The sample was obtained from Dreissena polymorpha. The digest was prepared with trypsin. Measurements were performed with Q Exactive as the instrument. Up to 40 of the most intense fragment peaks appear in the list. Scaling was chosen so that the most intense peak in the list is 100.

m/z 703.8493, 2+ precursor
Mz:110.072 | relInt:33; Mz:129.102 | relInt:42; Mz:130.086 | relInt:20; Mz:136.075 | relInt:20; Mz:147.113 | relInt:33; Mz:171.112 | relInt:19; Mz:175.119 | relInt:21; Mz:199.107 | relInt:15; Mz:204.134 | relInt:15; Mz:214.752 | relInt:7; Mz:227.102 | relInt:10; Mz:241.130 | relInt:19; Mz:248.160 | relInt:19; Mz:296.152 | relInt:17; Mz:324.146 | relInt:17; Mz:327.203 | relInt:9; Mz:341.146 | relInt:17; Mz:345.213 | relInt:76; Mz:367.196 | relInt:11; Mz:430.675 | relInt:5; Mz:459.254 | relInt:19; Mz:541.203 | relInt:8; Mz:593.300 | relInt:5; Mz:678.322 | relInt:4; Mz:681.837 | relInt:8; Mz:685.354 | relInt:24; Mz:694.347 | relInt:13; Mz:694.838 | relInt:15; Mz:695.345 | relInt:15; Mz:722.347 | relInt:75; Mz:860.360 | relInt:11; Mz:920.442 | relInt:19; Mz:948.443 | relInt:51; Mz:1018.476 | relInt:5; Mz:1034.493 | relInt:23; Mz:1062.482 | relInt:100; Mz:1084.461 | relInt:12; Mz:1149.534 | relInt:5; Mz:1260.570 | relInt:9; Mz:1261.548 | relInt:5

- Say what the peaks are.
  147.113,y1
248.160,y2
345.213,y3
459.254,y4
685.354,y6
1149.534,y10
593.300,b5
722.347,b6
948.443,b8
1062.482,b9
1260.570,b11
129.102,y1-H2O
130.086,y1-NH3
327.203,y3-H2O
241.130,b2-NH3
694.347,a6
920.442,a8
1034.493,a9
694.838,precursor-H2O++
171.112,internal-PT-CO
199.107,internal-PT
227.102,internal-EP
341.146,internal-PEN
136.075,Y immonium
695.345,precursor-H2O++ iso1

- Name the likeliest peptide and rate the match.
  TRYATEPENPTK
Confidence: 99%

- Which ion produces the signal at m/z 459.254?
  The ion y4 accounts for m/z 459.254: the last 4 residues (NPTK), charge 1+.

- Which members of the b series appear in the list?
  b5, b6, b8, b9 and b11.

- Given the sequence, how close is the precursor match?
  The m/z calculates to 703.8492, so the error is +0.2 ppm.

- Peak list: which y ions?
  y1, y2, y3, y4, y6 and y10.